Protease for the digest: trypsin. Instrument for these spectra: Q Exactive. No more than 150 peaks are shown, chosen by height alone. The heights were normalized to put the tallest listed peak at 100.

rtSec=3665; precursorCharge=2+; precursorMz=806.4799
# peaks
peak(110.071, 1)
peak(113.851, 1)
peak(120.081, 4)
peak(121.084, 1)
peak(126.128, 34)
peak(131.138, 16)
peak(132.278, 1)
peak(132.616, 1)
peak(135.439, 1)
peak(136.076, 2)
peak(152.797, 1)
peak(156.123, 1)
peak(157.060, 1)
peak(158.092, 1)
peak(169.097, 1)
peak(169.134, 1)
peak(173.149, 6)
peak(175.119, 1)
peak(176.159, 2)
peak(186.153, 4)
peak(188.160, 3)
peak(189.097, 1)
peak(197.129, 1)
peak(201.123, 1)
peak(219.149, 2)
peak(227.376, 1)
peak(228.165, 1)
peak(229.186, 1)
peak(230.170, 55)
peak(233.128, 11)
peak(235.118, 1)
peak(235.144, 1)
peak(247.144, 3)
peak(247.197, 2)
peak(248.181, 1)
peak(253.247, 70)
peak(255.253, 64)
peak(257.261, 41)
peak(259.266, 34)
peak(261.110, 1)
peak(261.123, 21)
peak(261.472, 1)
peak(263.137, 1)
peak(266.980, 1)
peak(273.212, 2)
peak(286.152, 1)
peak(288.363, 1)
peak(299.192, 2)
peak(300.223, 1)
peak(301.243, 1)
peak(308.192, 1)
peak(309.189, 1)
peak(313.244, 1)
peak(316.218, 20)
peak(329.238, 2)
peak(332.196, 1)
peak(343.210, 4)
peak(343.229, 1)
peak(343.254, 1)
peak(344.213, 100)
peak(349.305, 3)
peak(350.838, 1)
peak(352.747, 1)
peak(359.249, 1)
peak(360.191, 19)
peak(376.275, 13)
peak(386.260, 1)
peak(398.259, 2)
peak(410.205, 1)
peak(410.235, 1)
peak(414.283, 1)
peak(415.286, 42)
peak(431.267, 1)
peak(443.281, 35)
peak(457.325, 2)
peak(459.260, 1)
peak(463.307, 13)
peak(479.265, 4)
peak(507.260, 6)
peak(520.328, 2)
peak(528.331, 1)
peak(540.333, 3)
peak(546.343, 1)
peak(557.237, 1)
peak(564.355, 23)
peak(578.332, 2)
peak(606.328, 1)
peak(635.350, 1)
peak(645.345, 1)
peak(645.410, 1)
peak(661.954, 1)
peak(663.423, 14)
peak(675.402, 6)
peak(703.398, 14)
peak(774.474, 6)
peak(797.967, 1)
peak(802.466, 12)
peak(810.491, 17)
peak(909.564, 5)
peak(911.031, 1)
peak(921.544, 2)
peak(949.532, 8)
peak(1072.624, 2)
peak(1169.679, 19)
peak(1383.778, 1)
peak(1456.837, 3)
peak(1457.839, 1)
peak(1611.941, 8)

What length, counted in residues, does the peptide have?
The peptide is 10 residues long.

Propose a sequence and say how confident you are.
(tmt)-NVPYVFVTSK(tmt) (confident)

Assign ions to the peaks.
b1: 344.21
cleaved tag: 230.17
a2: 415.29
b2: 443.28
reporter ion: 126.13
y3: 564.36
internal PY: 261.12
a1: 316.22
y8: 1169.68
internal VPY: 360.19
y5: 810.49
reporter ion: 131.14
y4: 663.42
b4: 703.40
y1: 376.28
y2: 463.31
b5: 802.47
internal PY-28: 233.13
prec: 1611.94
b6: 949.53
a4: 675.40
internal PYVF: 507.26
a5: 774.47
y6: 909.56
F immonium: 120.08
b3: 540.33
internal VF: 247.14
Y immonium: 136.08
y7: 1072.62
internal VF-28: 219.15
a6: 921.54
internal PYVFV: 606.33
y4-18: 645.41
prec-17(2+): 797.97
y3-18: 546.34
internal VP: 197.13
internal YVF: 410.21
internal VPYV: 459.26
y1-17: 359.25
internal VT: 201.12
internal YV-28: 235.14
internal VP-28: 169.13
internal YV: 263.14
F immonium+i: 121.08

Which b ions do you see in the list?
b1, b2, b3, b4, b5 and b6.

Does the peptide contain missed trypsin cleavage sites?
No site was missed.